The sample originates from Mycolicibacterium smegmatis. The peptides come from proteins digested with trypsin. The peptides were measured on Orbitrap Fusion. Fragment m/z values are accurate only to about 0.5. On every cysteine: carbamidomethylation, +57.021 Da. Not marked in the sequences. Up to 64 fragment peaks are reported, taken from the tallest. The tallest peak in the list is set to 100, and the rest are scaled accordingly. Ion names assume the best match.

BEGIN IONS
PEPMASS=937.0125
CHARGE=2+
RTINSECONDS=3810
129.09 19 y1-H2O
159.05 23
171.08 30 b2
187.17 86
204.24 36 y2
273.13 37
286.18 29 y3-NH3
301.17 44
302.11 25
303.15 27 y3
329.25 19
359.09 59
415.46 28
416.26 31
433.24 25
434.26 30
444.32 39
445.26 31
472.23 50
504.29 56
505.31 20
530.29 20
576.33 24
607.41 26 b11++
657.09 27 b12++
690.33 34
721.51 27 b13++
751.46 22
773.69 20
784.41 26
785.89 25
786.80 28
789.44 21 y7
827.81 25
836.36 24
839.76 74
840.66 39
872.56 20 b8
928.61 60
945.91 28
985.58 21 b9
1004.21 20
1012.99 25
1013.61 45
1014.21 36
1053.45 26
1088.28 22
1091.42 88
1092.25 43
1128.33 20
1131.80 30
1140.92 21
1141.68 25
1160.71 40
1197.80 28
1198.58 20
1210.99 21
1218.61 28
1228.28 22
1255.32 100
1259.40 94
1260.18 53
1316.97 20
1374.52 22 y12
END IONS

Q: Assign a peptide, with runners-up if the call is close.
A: GLINTVHHLVEVEEVGK
Certainty: very high, 99%
Also possible: none found

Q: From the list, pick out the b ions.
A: b2, b8, b9, b11, b12 and b13.